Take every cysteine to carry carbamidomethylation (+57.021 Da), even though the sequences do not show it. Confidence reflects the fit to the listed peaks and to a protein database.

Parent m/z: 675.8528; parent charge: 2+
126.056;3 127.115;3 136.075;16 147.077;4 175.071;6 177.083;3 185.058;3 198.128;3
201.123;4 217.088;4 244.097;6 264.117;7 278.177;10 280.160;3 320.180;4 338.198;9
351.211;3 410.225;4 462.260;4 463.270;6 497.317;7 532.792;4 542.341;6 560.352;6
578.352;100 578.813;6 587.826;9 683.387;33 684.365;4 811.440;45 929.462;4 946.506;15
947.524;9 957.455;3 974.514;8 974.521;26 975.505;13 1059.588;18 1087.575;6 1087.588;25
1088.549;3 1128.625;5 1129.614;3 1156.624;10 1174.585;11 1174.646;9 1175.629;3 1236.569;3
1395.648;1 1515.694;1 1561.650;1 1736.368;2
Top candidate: RVQLADQYLSSA
Conf.: firm, 99%
Close rivals: none found
Modifications: none | Monoisotopic mass: 1349.6939 Da | Error: -2.1 ppm | Bonds covered: 6 of 11 | Neutral mass: 1349.691 Da | Specificity: one end was not made by the enzyme
Peak assignments:
- 136.075: imm. Y
- 264.117: y3
- 497.317: b4
- 578.813: b10-H2O^2
- 587.826: b10^2
- 683.387: b6
- 811.440: b7
- 946.506: a8
- 974.514: b8
- 1059.588: a9
- 1087.588: b9
- 1156.624: b10-H2O

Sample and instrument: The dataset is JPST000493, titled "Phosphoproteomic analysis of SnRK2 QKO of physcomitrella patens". Phosphopeptide analysis by LC-MS/MS on a TripleTOF 5600; identification with Mascot and label-free quantification with Skyline. Experimental condition: organism: Physcomitrella patens. The digestion used trypsin. These spectra were measured on TripleTOF 5600.